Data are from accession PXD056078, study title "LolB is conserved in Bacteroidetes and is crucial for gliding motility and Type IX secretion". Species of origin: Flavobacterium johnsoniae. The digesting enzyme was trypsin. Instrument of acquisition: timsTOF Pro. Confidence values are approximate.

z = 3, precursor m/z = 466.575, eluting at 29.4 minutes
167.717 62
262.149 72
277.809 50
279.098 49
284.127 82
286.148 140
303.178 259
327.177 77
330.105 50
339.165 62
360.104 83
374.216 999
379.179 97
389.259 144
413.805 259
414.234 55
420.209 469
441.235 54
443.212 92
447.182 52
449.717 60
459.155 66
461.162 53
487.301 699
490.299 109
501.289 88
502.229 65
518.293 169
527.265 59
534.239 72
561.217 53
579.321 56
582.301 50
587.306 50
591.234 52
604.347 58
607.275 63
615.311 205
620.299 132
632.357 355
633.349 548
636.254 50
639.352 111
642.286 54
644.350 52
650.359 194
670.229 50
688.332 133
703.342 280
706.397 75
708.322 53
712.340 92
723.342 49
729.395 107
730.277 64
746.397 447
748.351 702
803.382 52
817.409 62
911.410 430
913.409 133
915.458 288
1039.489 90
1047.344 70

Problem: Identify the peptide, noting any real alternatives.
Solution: KFIEDDYLAAGR
P(correct): 99%

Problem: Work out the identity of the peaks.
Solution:
286.15  y3-17
303.18  y3
360.10  EDD internal
374.22  y4
389.26  b3
487.30  y5
490.30  a4
518.29  b4
615.31  b5-18
650.36  y6
748.35  b6
911.41  b7

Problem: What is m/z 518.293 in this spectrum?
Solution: Peak at m/z 518.293, assigned b4: the first 4 residues (KFIE), charge 1+.